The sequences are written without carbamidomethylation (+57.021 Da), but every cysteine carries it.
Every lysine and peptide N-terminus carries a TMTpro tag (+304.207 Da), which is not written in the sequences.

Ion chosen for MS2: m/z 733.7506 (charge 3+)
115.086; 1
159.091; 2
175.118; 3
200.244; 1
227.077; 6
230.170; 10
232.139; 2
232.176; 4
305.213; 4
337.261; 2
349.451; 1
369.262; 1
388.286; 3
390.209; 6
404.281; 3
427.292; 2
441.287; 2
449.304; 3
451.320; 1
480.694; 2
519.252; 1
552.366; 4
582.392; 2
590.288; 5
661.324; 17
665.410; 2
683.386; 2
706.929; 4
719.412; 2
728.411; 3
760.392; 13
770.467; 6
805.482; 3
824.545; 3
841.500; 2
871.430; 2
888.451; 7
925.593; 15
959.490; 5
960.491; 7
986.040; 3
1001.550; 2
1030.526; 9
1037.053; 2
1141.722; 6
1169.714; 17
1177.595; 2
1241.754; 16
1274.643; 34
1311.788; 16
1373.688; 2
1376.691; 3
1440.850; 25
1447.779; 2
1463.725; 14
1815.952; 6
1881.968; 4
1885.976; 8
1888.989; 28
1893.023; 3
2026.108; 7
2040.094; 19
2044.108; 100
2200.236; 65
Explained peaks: 175.118 -> y(1), 232.139 -> y(2), 305.213 -> intact tag, 369.262 -> b(1)++, 390.209 -> y(4), 519.252 -> y(5), 590.288 -> y(6), 661.324 -> y(7), 760.392 -> y(8), 805.482 -> b(10)++, 824.545 -> b(2), 871.430 -> y(9)-NH3, 888.451 -> y(9), 925.593 -> b(3), 959.490 -> y(10), 1030.526 -> y(11), 1141.722 -> a(5), 1169.714 -> b(5), 1177.595 -> y(12), 1274.643 -> y(13), 1311.788 -> b(7)
Likeliest peptide: KSTPFAAQVAAESAGR
Probability correct: 99%
Modified residues: only the fixed ones | Molecular formula: C84[13C]14H161N23[15N]4O29 | Precursor mass error: -0.2 ppm | Matched intensity: 31% | Backbone bonds with an ion: 14 of 15 | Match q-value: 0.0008 | Neutral mass: 2198.230 Da

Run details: The digestion used trypsin. The mass spectrometer used for acquisition was Orbitrap Exploris 480. Where isotope peaks gave a fragment's charge, it was converted to its singly charged m/z.